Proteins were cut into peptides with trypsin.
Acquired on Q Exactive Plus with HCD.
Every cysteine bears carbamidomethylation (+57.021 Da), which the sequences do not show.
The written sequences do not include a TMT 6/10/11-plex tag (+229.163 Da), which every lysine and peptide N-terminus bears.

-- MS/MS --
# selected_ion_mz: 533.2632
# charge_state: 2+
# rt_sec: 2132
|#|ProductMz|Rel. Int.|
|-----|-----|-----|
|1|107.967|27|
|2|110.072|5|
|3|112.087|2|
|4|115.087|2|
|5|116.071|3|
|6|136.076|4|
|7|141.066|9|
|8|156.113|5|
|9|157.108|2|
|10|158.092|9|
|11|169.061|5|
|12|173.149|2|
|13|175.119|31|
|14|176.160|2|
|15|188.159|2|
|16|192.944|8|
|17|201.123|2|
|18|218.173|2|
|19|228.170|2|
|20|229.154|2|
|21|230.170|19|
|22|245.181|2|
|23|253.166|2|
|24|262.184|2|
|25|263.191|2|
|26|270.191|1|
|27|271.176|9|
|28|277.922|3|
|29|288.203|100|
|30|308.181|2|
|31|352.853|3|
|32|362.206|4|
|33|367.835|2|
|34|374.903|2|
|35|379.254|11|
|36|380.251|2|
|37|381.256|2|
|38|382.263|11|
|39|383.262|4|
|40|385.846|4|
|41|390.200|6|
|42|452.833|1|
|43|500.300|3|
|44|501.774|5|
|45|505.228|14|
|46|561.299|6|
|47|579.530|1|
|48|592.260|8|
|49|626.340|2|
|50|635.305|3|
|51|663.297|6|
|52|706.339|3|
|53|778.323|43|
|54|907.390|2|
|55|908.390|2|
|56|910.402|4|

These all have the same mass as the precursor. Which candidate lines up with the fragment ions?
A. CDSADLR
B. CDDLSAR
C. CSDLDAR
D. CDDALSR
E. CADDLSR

A; CDSADLR.

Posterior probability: 0.99
Fragment annotation: [(175.119, "y1 +R"), (288.203, "y2 +L"), (561.299, "y5 +SAD"), (390.200, "b1 +C"), (505.228, "b2 +D"), (592.260, "b3 +S"), (663.297, "b4 +A"), (778.323, "b5 +D"), (157.108, "y1-H2O"), (158.092, "y1-NH3"), (270.191, "y2-H2O"), (271.176, "y2-NH3"), (362.206, "a1"), (635.305, "a4"), (112.087, "immonium R-NH3"), (230.170, "intact tag")]